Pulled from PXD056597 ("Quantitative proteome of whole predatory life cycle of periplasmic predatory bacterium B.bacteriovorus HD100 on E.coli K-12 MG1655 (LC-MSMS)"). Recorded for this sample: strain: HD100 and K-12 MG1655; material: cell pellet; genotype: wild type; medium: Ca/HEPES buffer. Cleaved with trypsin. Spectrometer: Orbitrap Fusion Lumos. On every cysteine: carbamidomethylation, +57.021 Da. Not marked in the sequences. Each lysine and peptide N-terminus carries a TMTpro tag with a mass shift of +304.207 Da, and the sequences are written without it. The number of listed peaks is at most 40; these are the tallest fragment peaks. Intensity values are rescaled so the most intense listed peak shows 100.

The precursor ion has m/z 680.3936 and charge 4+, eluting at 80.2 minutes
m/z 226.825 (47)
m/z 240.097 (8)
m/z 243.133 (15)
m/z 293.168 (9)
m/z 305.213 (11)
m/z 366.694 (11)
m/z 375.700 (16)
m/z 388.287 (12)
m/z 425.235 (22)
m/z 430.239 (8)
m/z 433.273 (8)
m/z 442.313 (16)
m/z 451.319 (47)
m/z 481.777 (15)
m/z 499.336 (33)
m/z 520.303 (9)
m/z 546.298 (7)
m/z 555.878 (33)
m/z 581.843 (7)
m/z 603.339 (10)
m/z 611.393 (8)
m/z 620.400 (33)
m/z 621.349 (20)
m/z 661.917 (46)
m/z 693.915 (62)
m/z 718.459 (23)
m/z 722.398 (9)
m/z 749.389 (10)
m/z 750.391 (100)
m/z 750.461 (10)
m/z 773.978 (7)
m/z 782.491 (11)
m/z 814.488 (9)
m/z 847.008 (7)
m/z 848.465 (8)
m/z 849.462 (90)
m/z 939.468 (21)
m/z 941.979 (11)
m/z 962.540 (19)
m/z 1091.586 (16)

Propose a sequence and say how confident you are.
GASTEVLEQIM[+15.9949]ELNKK
Est. probability: 99%

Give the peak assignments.
- b(5), 750.391
- b(6), 849.462
- y(6)++, 693.915
- y(1), 451.319
- y(6)-CH4SO++, 661.917
- y(5)++, 620.400
- y(3)++, 499.336
- y(4)++, 555.878
- y(7)-CH4SO++, 718.459
- b(4), 621.349
- b(7), 962.540
- y(2)++, 442.313
- b(8), 1091.586
- internal LE, 243.133
- y(8)-CH4SO++, 782.491
- whole tag, 305.213
- y(7)++, 750.461
- b(4)-H2O, 603.339
- y(8)++, 814.488
- a(5), 722.398
- b(3), 520.303
- y(5)-H2O++, 611.393
- b(2), 433.273

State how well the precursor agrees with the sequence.
Using the theoretical m/z of 680.3937, one obtains an error of -0.1 ppm.

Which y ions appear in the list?
y1, y2, y3, y4, y5, y6, y7 and y8.